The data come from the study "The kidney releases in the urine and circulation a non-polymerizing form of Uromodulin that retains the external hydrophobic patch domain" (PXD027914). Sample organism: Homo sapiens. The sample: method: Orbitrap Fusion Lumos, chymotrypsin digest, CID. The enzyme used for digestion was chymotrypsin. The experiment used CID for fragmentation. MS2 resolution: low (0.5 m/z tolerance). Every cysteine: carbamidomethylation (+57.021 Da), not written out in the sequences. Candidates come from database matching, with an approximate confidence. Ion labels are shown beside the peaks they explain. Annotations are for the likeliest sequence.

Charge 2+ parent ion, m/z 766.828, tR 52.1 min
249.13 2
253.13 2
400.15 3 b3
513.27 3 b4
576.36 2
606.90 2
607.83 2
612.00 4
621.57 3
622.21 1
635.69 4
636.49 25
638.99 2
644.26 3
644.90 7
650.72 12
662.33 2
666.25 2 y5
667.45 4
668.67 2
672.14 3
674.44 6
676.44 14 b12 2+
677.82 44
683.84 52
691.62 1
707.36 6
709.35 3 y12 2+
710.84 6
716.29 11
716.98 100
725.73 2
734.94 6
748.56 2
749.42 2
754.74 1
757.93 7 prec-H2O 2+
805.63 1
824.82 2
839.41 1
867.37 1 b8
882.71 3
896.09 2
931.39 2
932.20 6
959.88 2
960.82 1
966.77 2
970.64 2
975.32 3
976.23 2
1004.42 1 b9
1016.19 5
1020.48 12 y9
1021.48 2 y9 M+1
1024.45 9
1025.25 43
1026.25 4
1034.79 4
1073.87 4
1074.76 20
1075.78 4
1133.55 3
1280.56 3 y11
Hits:
1. DHM[Oxidation]LPGAEHFAEY [fairly high]
Chemical formula: C68H93N17O22S
Monoisotopic mass: 1531.6402 Da
Cleavages seen: 7 of 12
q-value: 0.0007
Source protein: 3-mercaptopyruvate sulfurtransferase (MPST, P25325)
Residues: 73-85
Order taken from the database: P5-E8, F10-E12